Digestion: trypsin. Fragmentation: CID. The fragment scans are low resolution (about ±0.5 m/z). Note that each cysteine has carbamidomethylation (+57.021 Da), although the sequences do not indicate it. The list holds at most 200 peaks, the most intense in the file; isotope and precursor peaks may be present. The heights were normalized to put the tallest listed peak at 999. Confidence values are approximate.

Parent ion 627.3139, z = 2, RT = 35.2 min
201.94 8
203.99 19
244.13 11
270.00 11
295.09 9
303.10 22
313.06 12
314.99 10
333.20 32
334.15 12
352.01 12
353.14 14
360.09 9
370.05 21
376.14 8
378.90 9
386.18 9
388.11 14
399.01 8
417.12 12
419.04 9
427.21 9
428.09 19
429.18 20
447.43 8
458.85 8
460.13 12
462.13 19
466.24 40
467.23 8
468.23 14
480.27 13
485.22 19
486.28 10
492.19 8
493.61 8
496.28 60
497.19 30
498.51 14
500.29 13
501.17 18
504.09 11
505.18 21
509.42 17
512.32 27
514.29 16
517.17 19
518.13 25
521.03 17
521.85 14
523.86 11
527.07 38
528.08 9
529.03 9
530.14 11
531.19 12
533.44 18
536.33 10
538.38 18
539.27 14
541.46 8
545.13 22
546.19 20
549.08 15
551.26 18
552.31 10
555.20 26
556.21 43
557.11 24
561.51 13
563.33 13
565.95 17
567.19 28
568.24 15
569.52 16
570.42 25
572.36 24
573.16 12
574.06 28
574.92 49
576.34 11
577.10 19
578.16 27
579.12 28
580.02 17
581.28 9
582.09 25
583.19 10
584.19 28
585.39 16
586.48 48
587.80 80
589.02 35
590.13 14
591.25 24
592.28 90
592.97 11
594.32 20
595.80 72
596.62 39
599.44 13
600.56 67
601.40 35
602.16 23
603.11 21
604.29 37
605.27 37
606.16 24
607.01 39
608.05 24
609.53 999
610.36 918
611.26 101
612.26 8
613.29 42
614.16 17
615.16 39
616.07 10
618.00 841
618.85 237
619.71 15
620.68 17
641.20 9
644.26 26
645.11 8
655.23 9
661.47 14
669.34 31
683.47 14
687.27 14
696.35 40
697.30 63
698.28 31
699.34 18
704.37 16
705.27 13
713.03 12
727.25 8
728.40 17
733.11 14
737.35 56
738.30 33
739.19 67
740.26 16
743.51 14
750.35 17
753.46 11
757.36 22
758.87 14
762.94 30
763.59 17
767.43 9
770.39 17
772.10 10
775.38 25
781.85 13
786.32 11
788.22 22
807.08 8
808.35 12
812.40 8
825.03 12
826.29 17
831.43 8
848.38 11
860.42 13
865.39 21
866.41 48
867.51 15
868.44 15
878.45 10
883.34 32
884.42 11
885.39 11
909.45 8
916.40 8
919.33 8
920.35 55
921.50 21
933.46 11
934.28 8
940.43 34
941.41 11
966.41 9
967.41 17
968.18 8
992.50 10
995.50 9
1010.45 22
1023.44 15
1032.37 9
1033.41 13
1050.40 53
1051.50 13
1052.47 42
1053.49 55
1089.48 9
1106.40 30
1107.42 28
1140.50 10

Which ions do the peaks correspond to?
429.18 y5, 592.28 y6 +Y, 1053.49 y10, 1010.45 b10, 644.26 b6-18, 618.00 parent-18^2, 645.11 b6-18+i

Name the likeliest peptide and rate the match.
ISSTCLYGGAPK
Match confidence: probable, 95%
Also possible: nothing close

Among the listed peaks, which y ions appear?
y5, y6 and y10.

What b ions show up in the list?
b10.

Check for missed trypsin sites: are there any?
The peptide contains none.

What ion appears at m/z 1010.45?
mz=1010.45; ion=b10; description=the first 10 residues (ISSTCLYGGA), charge 1+